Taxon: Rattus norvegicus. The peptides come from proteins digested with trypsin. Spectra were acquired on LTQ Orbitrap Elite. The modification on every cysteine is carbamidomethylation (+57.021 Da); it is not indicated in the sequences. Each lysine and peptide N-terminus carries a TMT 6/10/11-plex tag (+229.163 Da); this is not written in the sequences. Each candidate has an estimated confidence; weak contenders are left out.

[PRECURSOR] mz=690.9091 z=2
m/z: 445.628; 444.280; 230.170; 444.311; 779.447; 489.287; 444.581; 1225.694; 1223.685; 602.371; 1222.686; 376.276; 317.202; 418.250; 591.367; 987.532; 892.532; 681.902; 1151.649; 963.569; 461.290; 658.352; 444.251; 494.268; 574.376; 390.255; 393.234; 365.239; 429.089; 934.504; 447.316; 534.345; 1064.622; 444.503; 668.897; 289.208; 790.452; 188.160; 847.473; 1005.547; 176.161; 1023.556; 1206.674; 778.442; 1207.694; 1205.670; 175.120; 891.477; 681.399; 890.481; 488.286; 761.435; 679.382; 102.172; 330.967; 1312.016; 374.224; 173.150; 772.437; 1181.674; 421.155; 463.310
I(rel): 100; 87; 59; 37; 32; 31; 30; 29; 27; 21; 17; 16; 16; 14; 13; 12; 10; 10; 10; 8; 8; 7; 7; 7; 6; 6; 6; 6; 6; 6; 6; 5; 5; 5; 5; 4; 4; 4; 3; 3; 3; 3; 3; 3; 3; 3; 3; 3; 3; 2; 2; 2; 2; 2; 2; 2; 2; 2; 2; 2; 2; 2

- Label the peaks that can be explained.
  {"230.170": "whole tag", "289.208": "a1", "317.202": "b1", "376.276": "y1", "390.255": "a2", "418.250": "b2", "447.316": "y2", "461.290": "a3", "489.287": "b3", "534.345": "y3", "574.376": "a4", "591.367": "y4", "602.371": "b4", "681.902": "parent-H2O++", "761.435": "y6-H2O", "772.437": "b6-H2O", "779.447": "y6", "790.452": "b6", "847.473": "b7", "892.532": "y7", "934.504": "b8", "963.569": "y8", "987.532": "b9-H2O", "1005.547": "b9", "1064.622": "y9"}

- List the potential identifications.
    STAISTGSAK [0.99]

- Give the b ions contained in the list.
  b1, b2, b3, b4, b6, b7, b8 and b9.

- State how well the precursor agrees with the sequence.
  Calculated m/z: 690.9086; error: +0.8 ppm.